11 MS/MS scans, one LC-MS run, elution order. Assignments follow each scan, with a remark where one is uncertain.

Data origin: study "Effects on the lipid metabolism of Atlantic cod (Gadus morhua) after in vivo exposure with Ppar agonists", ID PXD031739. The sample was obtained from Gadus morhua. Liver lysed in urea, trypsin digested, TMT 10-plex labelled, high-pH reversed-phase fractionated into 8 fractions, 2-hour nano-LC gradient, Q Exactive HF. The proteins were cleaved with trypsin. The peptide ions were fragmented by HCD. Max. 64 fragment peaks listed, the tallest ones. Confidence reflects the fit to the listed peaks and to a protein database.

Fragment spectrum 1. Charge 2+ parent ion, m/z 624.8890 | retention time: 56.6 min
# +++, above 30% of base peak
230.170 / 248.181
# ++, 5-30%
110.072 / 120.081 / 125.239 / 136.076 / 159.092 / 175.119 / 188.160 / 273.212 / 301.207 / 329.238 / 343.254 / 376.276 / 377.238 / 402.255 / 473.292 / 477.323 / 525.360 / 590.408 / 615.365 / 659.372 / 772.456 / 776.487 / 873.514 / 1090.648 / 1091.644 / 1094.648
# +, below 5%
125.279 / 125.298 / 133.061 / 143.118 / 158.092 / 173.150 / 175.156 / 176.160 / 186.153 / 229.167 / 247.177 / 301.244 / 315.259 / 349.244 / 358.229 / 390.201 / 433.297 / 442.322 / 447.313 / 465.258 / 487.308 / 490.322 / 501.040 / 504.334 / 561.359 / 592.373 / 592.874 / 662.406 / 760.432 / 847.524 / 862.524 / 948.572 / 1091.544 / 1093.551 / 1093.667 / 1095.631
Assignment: [TMT6plex]-ATAWLTK[TMT6plex], 0.99
PTMs: a TMT 6/10/11-plex tag on the N-terminus and a TMT 6/10/11-plex tag on K7
Organism: Gadus morhua
Order not shown by the fragments: none
Interpreted peaks:
159.09	imm. W
230.17	whole tag
273.21	a1
301.21	b1
376.28	y1
402.26	b2
473.29	b3
477.32	y2
590.41	y3
659.37	b4
772.46	b5
776.49	y4
847.52	y5
948.57	y6

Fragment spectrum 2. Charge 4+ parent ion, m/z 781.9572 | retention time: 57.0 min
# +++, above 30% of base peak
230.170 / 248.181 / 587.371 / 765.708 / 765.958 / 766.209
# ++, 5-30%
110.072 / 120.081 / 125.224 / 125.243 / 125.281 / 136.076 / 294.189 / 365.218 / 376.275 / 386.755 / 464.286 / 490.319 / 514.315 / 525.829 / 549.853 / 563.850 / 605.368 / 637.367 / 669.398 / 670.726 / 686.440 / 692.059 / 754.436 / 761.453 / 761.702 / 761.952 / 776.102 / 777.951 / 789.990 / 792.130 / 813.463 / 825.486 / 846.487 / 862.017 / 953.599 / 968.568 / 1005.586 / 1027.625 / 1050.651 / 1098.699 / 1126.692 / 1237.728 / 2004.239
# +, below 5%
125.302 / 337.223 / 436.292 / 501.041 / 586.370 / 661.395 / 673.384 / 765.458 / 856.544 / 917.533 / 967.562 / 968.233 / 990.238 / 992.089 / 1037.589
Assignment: [TMT6plex]-LRPGFLGGVM[Oxidation]QGSGNK[TMT6plex]PPGLVPNK[TMT6plex] selected as M+1, 0.99
PTMs: a TMT 6/10/11-plex tag on the N-terminus, oxidation on M10, a TMT 6/10/11-plex tag on K16 and a TMT 6/10/11-plex tag on K24
Organism: Gadus morhua
Order not shown by the fragments: L1-G8, G12-S13, G14-K16, G19-L20
Interpreted peaks:
120.08	imm. F
230.17	whole tag
294.19	y3(2+)
365.22	int(PPGL)
376.28	y1
464.29	int(PPGLV)
490.32	y2
514.32	b8(2+)
525.83	y8(2+)
563.85	b9(2+)
587.37	y3
637.37	b10(2+)
686.44	y4
692.06	b16(3+)
765.71	precursor-64(4+)
765.96	precursor-64(4+) isotope
766.21	precursor-64(4+) 2nd isotope
789.99	y11(2+)
813.46	b20(3+)
846.49	b21(3+)
856.54	y6
862.02	y13(2+)
917.53	y14-17(2+)
953.60	y7
1027.63	b8
1037.59	b16(2+)
1050.65	y8
1098.70	a9
1126.69	b9

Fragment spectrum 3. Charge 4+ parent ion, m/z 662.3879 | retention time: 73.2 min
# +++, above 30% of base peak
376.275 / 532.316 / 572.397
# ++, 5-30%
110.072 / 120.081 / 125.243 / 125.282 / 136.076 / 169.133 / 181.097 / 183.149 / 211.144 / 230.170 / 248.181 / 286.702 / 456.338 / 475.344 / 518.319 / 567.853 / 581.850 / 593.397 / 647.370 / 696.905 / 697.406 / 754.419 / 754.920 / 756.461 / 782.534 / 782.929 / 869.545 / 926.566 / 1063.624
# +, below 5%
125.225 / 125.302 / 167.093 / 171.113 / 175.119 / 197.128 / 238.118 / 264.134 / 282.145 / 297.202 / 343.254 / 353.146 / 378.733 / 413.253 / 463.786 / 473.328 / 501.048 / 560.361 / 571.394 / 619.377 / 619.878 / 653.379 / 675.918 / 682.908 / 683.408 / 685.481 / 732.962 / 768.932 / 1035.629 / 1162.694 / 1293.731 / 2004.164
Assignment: [TMT6plex]-LLHYLGHVMVN[Deamidated]GPTTPLPVK[TMT6plex] selected as M+1, 0.90
PTMs: a TMT 6/10/11-plex tag on the N-terminus, deamidation on N11 and a TMT 6/10/11-plex tag on K20
Organism: Gadus morhua
Order not shown by the fragments: P13-T15
Interpreted peaks:
110.07	imm. H
136.08	imm. Y
169.13	int(PV-28)
171.11	int(LG)
183.15	int(PL-28)
197.13	int(PV)
211.14	int(PL)
230.17	whole tag
286.70	y3(2+)
297.20	b3(2+)
343.25	b1
376.28	y1
378.73	b4(2+)
456.34	b2
463.79	b6(2+)
475.34	y2
532.32	b7(2+)
572.40	y3
581.85	b8(2+)
593.40	b3
647.37	b9(2+)
685.48	y4
696.91	b10(2+)
697.41	b10(2+) isotope
754.42	b11(2+)
754.92	b11(2+) isotope
756.46	b4
782.53	y5
782.93	b12(2+)
869.55	b5
926.57	b6
1035.63	a7
1063.62	b7
1162.69	b8
1293.73	b9

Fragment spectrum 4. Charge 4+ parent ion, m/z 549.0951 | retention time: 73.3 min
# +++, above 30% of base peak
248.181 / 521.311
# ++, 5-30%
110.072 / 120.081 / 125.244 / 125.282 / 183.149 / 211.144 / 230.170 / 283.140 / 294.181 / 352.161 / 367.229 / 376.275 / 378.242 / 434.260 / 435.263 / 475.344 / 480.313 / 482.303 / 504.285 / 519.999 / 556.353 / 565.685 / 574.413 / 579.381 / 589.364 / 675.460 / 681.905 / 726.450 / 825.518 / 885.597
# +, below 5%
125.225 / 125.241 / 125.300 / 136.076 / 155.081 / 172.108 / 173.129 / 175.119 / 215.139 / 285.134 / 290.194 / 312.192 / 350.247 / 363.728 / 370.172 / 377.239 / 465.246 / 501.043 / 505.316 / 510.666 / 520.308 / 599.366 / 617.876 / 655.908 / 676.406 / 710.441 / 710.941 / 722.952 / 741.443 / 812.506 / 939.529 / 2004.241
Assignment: [TMT6plex]-HIVFVPGQSIPLTVVK[TMT6plex] selected as M+1, 0.99
PTMs: a TMT 6/10/11-plex tag on the N-terminus and a TMT 6/10/11-plex tag on K16
Organism: Gadus morhua
Order not shown by the fragments: P6-I10, P11-L12
Interpreted peaks:
110.07	imm. H
120.08	imm. F
230.17	whole tag
283.14	int(PGQ)
290.19	b3(2+)
294.18	int(PLT-18)
312.19	int(PLT)
363.73	b4(2+)
367.23	b1
370.17	int(PGQS)
376.28	y1
475.34	y2
480.31	b2
574.41	y3
579.38	b3
675.46	y4
726.45	b4
825.52	b5
885.60	y6

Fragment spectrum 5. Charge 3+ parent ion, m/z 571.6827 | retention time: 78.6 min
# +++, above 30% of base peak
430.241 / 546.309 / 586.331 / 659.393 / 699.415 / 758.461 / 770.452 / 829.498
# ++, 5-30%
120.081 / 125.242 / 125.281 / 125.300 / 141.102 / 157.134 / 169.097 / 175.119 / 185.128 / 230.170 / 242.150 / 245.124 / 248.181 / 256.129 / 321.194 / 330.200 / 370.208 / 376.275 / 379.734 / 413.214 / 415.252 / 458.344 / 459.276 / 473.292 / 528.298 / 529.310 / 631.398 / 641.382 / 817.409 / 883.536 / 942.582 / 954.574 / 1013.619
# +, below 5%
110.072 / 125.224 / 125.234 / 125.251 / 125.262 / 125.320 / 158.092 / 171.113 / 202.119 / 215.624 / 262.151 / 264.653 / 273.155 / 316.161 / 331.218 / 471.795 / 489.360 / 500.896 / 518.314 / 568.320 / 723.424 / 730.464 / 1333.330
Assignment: [TMT6plex]-TQSLVALALGVPASR selected as M+1, 0.99
PTMs: a TMT 6/10/11-plex tag on the N-terminus
Order not shown by the fragments: P12-A13
Interpreted peaks:
141.10	int(PA-28)
157.13	int(AL-28)
158.09	y1-17
169.10	int(PA)
171.11	int(VA)
175.12	y1
185.13	int(AL)
215.62	y4(2+)
230.17	whole tag
242.15	int(ALG)
245.12	y2-17
256.13	int(PAS)
262.15	y2
316.16	y3-17
331.22	b1
413.21	y4-17
430.24	y4
459.28	b2
518.31	a3
528.30	b3-18
529.31	y5
546.31	b3
568.32	y6-18
586.33	y6
631.40	a4
641.38	b4-18
659.39	b4
699.42	y7
730.46	a5
758.46	b5
770.45	y8
829.50	b6
883.54	y9
942.58	b7
954.57	y10
1013.62	b8

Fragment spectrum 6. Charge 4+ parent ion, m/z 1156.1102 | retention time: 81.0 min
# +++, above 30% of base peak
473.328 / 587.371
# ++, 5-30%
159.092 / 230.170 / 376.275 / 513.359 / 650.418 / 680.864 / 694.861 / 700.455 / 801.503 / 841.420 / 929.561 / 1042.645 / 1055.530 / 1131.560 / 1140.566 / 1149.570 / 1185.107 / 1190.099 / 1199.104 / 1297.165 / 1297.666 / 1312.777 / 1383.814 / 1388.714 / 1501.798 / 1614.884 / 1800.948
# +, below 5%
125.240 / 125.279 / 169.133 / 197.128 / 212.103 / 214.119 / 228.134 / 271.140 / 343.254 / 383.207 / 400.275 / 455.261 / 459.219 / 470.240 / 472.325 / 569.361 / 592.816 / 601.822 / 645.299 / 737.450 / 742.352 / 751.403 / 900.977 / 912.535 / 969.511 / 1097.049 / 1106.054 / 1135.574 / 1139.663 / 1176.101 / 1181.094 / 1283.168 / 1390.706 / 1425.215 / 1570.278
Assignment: [TMT6plex]-LGIHSSSFSGWILGEHGDTSVPVWSGTNVAGVNLQTLNPK[TMT6plex] selected as M+1, 0.60; else [TMT6plex]-LGIHSSSFSGWILGEHGDTSVPVWSGTN[Deamidated]VAGVNLQTLNPK[TMT6plex], 0.40
Interpreted peaks, taking the likeliest candidate:
159.09	imm. W
169.13	int(VP-28)
197.13	int(VP)
212.10	int(NP)
214.12	int(NV)
228.13	int(NL)
230.17	whole tag
271.14	int(GVN)
343.25	b1
376.28	y1
383.21	int(PVW)
400.28	b2
455.26	int(VNLQ)
470.24	int(PVWS)
473.33	y2
513.36	b3
569.36	y3-18
587.37	y3
592.82	b10-18(2+)
601.82	b10(2+)
650.42	b4
694.86	b11(2+)
700.46	y4
737.45	b5
751.40	b12(2+)
801.50	y5
900.98	b15(2+)
912.54	y6-17
929.56	y6
969.51	b16(2+)
1042.65	y7
1055.53	b18(2+)
1097.05	b19-18(2+)
1106.05	b19(2+)
1139.66	y8-17
1140.57	b20-18(2+)
1149.57	b20(2+)
1190.10	b21-18(2+)
1199.10	b21(2+)
1297.17	b23(2+)
1297.67	b23(2+) isotope
1312.78	y10
1383.81	y11
1388.71	b11
1501.80	b12
1614.88	b13
1800.95	b15

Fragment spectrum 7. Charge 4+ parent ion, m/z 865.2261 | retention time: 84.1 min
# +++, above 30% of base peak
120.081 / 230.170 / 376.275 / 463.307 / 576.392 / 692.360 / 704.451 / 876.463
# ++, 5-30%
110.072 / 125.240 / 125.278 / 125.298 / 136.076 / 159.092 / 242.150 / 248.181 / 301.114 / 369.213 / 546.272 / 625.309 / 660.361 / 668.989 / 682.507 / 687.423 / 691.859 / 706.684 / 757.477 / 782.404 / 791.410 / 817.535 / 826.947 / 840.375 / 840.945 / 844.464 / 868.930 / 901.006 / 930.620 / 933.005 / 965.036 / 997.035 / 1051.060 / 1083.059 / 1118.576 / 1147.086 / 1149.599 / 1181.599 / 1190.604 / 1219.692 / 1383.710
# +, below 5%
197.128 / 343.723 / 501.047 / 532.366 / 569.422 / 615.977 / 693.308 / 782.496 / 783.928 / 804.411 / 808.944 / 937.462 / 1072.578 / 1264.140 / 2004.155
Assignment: [TMT6plex]-NSDM[Oxidation]FWK[TMT6plex]PTVAIQGDAGSFLLQLSK[TMT6plex] selected as M+1, 0.99
PTMs: a TMT 6/10/11-plex tag on the N-terminus, oxidation on M4, a TMT 6/10/11-plex tag on K7 and a TMT 6/10/11-plex tag on K25
Organism: Gadus morhua
Order not shown by the fragments: N1-D3, W6-K7, P8-T9, G14-D15
Interpreted peaks:
120.08	imm. F
159.09	imm. W
230.17	whole tag
242.15	int(IQ)
301.11	int(QGD)
343.72	y4-18(2+)
369.21	int(PTVA)
376.28	y1
463.31	y2
546.27	b3
576.39	y3
687.42	y4-17
692.36	b7(2+)
693.31	b4
704.45	y4
782.40	b9-18(2+)
791.41	b9(2+)
817.54	y5
840.38	b5
840.95	b10(2+)
876.46	b11(2+)
930.62	y6
933.01	b12(2+)
997.04	b13(2+)
1083.06	b15(2+)
1118.58	b16(2+)
1147.09	b17(2+)
1181.60	b18-18(2+)
1190.60	b18(2+)
1264.14	b19(2+)
1383.71	b7

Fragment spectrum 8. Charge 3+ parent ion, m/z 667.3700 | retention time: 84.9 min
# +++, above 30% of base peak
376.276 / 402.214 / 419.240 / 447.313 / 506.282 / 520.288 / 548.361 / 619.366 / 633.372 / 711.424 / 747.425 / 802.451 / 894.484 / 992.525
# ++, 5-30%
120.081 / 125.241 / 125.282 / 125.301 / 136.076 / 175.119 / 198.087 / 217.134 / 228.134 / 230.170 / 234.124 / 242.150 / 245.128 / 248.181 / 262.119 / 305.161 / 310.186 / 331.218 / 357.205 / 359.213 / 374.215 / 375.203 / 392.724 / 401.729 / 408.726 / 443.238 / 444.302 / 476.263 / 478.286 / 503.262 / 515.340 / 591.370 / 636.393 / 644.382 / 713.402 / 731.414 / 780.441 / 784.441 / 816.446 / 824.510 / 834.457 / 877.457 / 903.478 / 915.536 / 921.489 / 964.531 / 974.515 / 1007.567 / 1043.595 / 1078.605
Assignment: [TMT6plex]-EFIQSSAINFLTPFR selected as M+1, 0.99
PTMs: a TMT 6/10/11-plex tag on the N-terminus
Order not shown by the fragments: P13-F14
Interpreted peaks:
120.08	imm. F
175.12	y1
217.13	int(PF-28)
228.13	int(IN)
230.17	whole tag
234.12	int(NF-28)
242.15	int(IQ)
245.13	int(PF)
262.12	int(NF)
305.16	y2-17
331.22	a1
359.21	b1
375.20	int(INF)
402.21	y3-17
419.24	y3
478.29	a2
503.26	y4-17
506.28	b2
520.29	y4
591.37	a3
619.37	b3
633.37	y5
747.43	b4
780.44	y6
816.45	b5-18
834.46	b5
877.46	y7-17
894.48	y7
903.48	b6-18
921.49	b6
964.53	a7
974.52	b7-18
992.53	b7
1007.57	y8
1078.61	y9

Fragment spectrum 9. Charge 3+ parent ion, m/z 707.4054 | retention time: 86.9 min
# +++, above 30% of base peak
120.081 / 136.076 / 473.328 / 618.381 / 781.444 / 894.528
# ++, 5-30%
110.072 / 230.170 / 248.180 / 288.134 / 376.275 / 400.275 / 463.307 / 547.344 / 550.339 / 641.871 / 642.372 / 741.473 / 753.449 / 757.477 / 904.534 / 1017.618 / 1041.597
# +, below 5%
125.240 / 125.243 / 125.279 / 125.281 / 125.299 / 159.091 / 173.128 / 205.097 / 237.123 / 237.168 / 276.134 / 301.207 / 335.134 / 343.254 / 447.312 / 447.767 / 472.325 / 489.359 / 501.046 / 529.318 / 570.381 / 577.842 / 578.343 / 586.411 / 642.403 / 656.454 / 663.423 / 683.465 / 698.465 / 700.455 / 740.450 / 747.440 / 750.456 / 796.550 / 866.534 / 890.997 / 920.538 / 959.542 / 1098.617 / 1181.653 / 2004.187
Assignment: [TMT6plex]-AVFAYIFGTYGNIPK[TMT6plex] selected as M+1, 0.99
PTMs: a TMT 6/10/11-plex tag on the N-terminus and a TMT 6/10/11-plex tag on K15
Order not shown by the fragments: none
Interpreted peaks:
120.08	imm. F
136.08	imm. Y
205.10	int(FG)
230.17	whole tag
237.17	y2(2+)
301.21	b1
335.13	int(YGN)
376.28	y1
400.28	b2
473.33	y2
547.34	b3
586.41	y3
618.38	b4
700.46	y4
740.45	y5-17
753.45	a5
757.48	y5
781.44	b5
866.53	a6
894.53	b6
920.54	y6
1041.60	b7
1098.62	b8
1181.65	b9-18

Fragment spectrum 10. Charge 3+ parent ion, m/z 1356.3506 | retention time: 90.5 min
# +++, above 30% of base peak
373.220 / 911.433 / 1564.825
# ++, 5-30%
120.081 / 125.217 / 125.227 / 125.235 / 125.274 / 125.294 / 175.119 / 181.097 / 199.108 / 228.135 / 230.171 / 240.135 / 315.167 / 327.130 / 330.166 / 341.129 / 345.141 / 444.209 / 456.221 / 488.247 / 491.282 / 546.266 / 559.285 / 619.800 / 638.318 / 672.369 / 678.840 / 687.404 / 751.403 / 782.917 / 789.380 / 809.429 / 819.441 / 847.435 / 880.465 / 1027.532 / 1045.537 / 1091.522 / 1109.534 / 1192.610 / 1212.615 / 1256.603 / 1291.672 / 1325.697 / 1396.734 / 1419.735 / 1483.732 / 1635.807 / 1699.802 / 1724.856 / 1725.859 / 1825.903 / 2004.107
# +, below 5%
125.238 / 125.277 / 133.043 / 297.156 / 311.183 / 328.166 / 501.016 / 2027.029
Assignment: [TMT6plex]-FNM[Oxidation]IC[Carbamidomethyl]PTFVQTDIINSLTC[Carbamidomethyl]PAALGQFAHLADPTR selected as M+2, 0.98
PTMs: a TMT 6/10/11-plex tag on the N-terminus, oxidation on M3, carbamidomethylation on C5 and carbamidomethylation on C19
Organism: Gadus morhua
Order not shown by the fragments: F1-N2, P6-T7, V9-Q10, T11-D12, I13-L17, P20-A21, G24-Q25, P32-T33
Interpreted peaks:
120.08	imm. F
133.04	imm. C(cam)
175.12	y1
181.10	int(PT-18)
199.11	int(PT)
228.14	int(VQ)
230.17	whole tag
240.14	int(PAA)
297.16	int(INS-18)
315.17	int(INS)
327.13	int(QTD-18)
330.17	int(TDI)
345.14	int(QTD)
373.22	y3
444.21	int(VQTD)
488.25	y4
491.28	b2
559.29	y5
638.32	b3
672.37	y6
687.40	b4-64
751.40	b4
782.92	y15(2+)
809.43	y7
847.44	b5-64
880.47	y8
911.43	b5
1027.53	y9
1045.54	b7-64
1091.52	b7-18
1109.53	b7
1192.61	b8-64
1212.62	y11
1256.60	b8
1291.67	b9-64
1325.70	y12
1396.73	y13
1419.74	b10-64
1483.73	b10
1564.83	y15
1635.81	b12-64
1699.80	b12
1724.86	y16
1725.86	y16 isotope
1825.90	y17

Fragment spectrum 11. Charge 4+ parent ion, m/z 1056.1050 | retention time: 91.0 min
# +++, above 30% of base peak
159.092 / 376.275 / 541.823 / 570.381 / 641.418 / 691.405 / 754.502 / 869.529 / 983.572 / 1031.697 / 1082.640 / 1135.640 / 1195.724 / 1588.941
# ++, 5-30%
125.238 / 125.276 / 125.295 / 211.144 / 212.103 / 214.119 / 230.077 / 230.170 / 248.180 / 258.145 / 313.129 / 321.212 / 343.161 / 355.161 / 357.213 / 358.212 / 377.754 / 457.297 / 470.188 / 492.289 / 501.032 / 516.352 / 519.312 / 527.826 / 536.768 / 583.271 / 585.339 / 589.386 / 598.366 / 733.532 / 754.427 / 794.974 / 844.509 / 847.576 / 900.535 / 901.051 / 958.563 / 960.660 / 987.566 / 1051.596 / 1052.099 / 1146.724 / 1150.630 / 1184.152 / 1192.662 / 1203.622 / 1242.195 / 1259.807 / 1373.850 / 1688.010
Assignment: [TMT6plex]-GGIIAIDNVLWSGLVVNPAADDLVSQNLDALNK[TMT6plex]K[TMT6plex] selected as M+1, 0.99
PTMs: a TMT 6/10/11-plex tag on the N-terminus, a TMT 6/10/11-plex tag on K33 and a TMT 6/10/11-plex tag on K34
Organism: Gadus morhua
Order not shown by the fragments: G1-I3, W11-V15, P18-A19, A20-D21, S25-Q26
Interpreted peaks:
159.09	imm. W
212.10	int(NP)
214.12	int(NV)
230.08	int(DN)
230.17	whole tag
258.15	int(SGL)
343.16	int(IDN)
355.16	int(PAAD)
357.21	int(SGLV)
376.28	y1
457.30	b3
470.19	int(PAADD)
516.35	y5(2+)
570.38	b4
583.27	int(PAADDL)
641.42	b5
733.53	y2
754.50	b6
794.97	y10(2+)
844.51	y11(2+)
847.58	y3
869.53	b7
901.05	y12(2+)
958.56	y13(2+)
960.66	y4
983.57	b8
1031.70	y5
1051.60	y15(2+)
1052.10	y15(2+) isotope
1082.64	b9
1135.64	y17(2+)
1146.72	y6
1184.15	y18-17(2+)
1192.66	y18(2+)
1195.72	b10
1242.20	y19(2+)
1259.81	y7
1373.85	y8
1588.94	y10
1688.01	y11